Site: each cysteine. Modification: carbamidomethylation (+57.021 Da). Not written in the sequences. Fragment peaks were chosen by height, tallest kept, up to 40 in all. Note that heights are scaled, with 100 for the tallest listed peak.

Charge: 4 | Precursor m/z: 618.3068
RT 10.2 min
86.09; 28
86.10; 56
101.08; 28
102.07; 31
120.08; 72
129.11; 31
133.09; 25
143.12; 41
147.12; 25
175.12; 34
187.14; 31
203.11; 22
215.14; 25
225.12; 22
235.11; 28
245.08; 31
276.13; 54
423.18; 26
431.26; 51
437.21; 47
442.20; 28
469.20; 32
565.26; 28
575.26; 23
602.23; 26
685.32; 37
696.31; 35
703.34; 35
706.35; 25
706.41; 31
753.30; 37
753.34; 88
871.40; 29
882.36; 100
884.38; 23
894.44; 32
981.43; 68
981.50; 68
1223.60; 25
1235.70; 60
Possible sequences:
1) TIQSGDTVGIFQIESGMFQGLNK (fairly high)
PTMs: none | Formula: C108H172N28O36S | Calculated mass: 2469.2210 Da | Precursor error: -9.3 ppm | Taxon: Helicobacter pylori | Stretches of unproven order: T1-I2, Q3-T7, V8-Q12, I13-E14, G16-M17, F18-Q19, G20-N22
Labelled peaks: 120.08 Imm-F, 981.50 y9, 431.26 y4, 685.32 b7-18, 703.34 b7, 894.44 y8, 706.41 y6, 86.09 Imm-L/I, 215.14 b2, 1223.60 y11, 147.12 y1

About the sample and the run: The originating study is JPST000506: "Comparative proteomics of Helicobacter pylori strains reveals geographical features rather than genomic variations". Experimental condition: organism: Helicobacter pylori. The proteins were cleaved with trypsin.